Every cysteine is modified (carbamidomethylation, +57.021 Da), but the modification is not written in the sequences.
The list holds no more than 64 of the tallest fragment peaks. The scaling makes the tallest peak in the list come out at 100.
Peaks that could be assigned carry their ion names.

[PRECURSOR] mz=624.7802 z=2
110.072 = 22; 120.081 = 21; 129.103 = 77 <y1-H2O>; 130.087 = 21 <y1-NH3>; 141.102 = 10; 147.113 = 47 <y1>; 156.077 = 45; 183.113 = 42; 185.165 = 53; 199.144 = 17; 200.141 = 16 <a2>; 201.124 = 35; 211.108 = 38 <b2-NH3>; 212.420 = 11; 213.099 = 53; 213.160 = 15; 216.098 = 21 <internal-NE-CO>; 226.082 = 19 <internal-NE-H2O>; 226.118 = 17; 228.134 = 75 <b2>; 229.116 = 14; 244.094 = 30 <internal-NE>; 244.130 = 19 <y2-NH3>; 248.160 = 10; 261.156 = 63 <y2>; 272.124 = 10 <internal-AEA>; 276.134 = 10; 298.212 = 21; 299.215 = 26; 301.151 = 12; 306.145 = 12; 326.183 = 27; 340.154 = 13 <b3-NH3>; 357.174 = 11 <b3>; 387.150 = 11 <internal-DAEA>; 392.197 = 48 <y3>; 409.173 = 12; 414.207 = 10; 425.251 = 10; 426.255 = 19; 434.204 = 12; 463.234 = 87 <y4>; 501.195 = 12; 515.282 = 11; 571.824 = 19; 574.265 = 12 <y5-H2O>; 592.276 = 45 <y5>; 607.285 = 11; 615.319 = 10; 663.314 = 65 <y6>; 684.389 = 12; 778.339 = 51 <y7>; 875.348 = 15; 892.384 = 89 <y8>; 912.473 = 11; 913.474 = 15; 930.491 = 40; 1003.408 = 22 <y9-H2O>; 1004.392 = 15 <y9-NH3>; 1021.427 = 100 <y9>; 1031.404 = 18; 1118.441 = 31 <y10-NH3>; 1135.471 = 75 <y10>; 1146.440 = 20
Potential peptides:
#1 INENDAEAMNK (prob. 99%)
Modified residues: none | Chemical formula: C49H81N15O21S | Precursor mass error: +0.5 ppm | Share of listed intensity explained: 60% | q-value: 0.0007 | Neutral mass: 1247.546 Da | Specificity: one end was not made by the enzyme | Residues whose order the peaks leave open: none

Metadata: This sample is of Saccharomyces cerevisiae origin. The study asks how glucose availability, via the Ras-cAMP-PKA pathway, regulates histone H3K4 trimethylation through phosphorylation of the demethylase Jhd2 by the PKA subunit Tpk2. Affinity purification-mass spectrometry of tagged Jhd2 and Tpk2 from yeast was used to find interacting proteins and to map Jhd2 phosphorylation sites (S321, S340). Conditions of this sample: material: affinity-purified protein complexes from cell lysate; medium: YPD rich medium; time: grown to OD600 1.0; extract: anti-FLAG or IgG bead affinity purification, on-bead trypsin digest. Proteolysis: trypsin. Mass spectrometer Q Exactive HF, fragmentation HCD.